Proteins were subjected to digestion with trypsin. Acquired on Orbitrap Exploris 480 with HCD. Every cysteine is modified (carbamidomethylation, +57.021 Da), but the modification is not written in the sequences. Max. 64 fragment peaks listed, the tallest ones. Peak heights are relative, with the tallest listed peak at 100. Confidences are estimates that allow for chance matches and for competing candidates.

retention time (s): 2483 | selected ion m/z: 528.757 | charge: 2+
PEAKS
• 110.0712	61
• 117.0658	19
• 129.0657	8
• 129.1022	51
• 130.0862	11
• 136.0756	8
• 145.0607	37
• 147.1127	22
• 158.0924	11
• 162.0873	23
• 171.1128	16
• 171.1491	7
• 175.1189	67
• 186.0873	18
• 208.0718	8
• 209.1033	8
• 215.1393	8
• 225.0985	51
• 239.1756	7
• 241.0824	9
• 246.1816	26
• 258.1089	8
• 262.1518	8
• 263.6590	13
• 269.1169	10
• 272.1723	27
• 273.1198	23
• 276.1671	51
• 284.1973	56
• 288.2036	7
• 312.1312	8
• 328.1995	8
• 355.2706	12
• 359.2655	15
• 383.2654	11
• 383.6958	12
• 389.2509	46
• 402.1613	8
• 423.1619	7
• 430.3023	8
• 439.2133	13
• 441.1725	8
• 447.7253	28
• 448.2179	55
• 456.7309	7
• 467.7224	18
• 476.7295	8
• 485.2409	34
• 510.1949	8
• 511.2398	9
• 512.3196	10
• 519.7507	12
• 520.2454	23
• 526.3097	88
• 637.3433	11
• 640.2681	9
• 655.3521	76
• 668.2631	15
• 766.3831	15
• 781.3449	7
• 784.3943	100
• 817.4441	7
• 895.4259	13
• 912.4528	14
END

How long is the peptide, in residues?
Its length is 9 residues.

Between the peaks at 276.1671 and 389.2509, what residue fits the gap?
Gap 113.0838: leucine or isoleucine (L/I), residue mass 113.0841.

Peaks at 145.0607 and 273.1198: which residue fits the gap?
Taking the difference yields 128.0591, in agreement with glutamine (Q), residue mass 128.0586.

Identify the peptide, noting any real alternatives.
SGQEEHITR, 99%

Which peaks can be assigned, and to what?
110.0712 is immonium H, 117.0658 is a2, 145.0607 is b2, 158.0924 is y1-NH3, 175.1189 is y1, 186.0873 is internal GQ, 215.1393 is internal IT, 258.1089 is internal QE, 263.6590 is y4++, 273.1198 is b3, 276.1671 is y2, 383.6958 is y6-H2O++, 389.2509 is y3, 402.1613 is b4, 447.7253 is y7-H2O++, 448.2179 is y7-NH3++, 456.7309 is y7++, 476.7295 is y8-NH3++, 485.2409 is y8++, 519.7507 is parent-H2O++, 520.2454 is parent-NH3++, 526.3097 is y4, 637.3433 is y5-H2O, 640.2681 is a6, 655.3521 is y5, 668.2631 is b6, 766.3831 is y6-H2O, 781.3449 is b7, 784.3943 is y6, 895.4259 is y7-NH3, 912.4528 is y7

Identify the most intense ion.
The peak at m/z 784.3943 is y6: the last 6 residues (EEHITR), charge 1+.

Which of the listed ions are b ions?
b2, b3, b4, b6 and b7.

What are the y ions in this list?
y1, y2, y3, y4, y5, y6, y7 and y8.